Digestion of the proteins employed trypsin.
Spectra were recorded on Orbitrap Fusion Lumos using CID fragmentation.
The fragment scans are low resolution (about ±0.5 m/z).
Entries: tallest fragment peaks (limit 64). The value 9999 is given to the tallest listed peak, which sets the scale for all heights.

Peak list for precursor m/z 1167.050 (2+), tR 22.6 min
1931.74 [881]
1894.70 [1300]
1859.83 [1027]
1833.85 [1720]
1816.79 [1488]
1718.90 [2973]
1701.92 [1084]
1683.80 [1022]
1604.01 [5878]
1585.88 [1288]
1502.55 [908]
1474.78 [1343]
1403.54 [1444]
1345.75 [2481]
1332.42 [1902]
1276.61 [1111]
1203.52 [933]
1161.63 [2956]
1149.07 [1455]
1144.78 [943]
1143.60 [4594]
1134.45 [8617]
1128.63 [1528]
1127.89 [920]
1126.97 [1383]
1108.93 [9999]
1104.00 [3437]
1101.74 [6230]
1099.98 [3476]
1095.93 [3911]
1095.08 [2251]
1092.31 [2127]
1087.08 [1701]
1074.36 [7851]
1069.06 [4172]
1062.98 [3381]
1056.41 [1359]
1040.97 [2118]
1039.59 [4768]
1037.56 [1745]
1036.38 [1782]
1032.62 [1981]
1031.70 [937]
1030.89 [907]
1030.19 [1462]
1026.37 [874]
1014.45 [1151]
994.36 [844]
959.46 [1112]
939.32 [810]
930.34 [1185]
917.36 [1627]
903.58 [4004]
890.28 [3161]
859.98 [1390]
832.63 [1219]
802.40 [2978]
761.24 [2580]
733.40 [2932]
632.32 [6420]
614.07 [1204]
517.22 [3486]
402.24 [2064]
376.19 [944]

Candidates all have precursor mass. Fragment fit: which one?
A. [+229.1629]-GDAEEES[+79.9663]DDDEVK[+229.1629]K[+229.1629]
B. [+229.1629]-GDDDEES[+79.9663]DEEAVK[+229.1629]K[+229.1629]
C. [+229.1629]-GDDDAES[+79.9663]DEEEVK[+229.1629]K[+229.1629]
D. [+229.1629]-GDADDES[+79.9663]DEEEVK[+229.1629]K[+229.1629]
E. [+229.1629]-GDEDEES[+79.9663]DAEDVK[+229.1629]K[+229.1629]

Answer B: [+229.1629]-GDDDEES[+79.9663]DEEAVK[+229.1629]K[+229.1629]. b and y ions matched in the spectrum: 6 for A, 15 for B, 9 for C, 5 for D and 6 for E.

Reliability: confident
Ions assigned:
376.19: y_1
733.40: y_2
832.63: y_3
903.58: y_4
1032.62: y_5
1161.63: y_6
1276.61: y_7
1701.92: y_10
1816.79: y_11
1931.74: y_12
402.24: b_2
517.22: b_3
632.32: b_4
761.24: b_5
890.28: b_6
1345.75: y_8-H3PO4
1474.78: y_9-H3PO4
1683.80: y_10-H2O
802.40: y_10-H3PO4++
1718.90: y_11-H3PO4
859.98: y_11-H3PO4++
1833.85: y_12-H3PO4
917.36: y_12-H3PO4++
614.07: b_4-H2O
959.46: b_7-H3PO4
1074.36: b_8-H3PO4
1203.52: b_9-H3PO4
1332.42: b_10-H3PO4
1403.54: b_11-H3PO4
1502.55: b_12-H3PO4
1859.83: b_13-H3PO4
930.34: b_13-H3PO4++